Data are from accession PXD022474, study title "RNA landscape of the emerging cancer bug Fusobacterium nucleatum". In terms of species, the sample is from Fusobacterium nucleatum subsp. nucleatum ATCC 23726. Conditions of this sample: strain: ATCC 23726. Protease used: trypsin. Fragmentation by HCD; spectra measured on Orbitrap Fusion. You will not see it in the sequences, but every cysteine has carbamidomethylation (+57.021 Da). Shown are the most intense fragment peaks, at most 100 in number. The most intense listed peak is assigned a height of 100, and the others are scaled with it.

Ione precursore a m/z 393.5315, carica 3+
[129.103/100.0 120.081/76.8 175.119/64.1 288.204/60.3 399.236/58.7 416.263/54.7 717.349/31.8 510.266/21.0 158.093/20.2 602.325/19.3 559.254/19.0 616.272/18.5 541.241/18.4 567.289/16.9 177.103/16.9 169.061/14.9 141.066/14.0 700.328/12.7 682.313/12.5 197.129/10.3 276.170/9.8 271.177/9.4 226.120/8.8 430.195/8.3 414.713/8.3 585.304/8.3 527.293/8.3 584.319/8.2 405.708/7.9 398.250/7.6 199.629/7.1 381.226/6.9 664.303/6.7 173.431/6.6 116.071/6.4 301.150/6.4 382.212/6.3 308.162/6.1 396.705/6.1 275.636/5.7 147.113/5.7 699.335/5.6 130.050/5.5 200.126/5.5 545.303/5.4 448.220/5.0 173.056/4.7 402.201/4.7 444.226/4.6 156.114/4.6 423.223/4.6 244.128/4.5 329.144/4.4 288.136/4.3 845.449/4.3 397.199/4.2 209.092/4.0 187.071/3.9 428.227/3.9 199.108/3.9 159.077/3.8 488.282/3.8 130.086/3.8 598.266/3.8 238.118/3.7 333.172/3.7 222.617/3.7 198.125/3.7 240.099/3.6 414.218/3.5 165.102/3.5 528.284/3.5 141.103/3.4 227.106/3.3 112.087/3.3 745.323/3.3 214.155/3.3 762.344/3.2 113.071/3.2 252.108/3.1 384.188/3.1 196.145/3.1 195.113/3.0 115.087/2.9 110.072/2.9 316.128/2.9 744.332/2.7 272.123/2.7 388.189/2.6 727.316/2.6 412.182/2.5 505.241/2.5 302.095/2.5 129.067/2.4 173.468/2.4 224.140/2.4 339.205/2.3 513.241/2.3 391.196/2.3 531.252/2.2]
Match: EGFKDGEQLR - secure, 99%
Theoretical neutral mass: 1177.5728 Da
Error: -0.1 ppm
Share of listed intensity explained: 58%
Bonds covered: 8 of 9
Protein match: ADP-L-glycero-D-manno-heptose-6-epimerase (hldD, Q8RIA5)
Observed mass: 1177.573 Da
Residues whose order the peaks leave open: E1-G2
Interpreted peaks:
m/z 112.087: imm R-NH3
m/z 120.081: imm F
m/z 158.093: y1-NH3
m/z 159.077: a2
m/z 169.061: b2-H2O
m/z 173.056: internal-DG
m/z 175.119: y1
m/z 187.071: b2
m/z 222.617: b4-H2O²⁺
m/z 244.128: internal-KD
m/z 271.177: y2-NH3
m/z 276.170: internal-FK
m/z 288.204: y2
m/z 301.150: internal-KDG
m/z 302.095: internal-DGE
m/z 316.128: b3-H2O
m/z 391.196: internal-FKD
m/z 398.250: y3-H2O
m/z 399.236: y3-NH3
m/z 414.218: y7-H2O²⁺
m/z 414.713: y7-NH3²⁺
m/z 416.263: y3
m/z 423.223: y7²⁺
m/z 430.195: internal-KDGE
m/z 444.226: b4-H2O
m/z 448.220: internal-GFKD
m/z 527.293: y4-H2O
m/z 528.284: y4-NH3
m/z 545.303: y4
m/z 559.254: b5-H2O
m/z 584.319: y5-H2O
m/z 585.304: y5-NH3
m/z 602.325: y5
m/z 616.272: b6-H2O
m/z 699.335: y6-H2O
m/z 700.328: y6-NH3
m/z 717.349: y6
m/z 745.323: b7-H2O
m/z 845.449: y7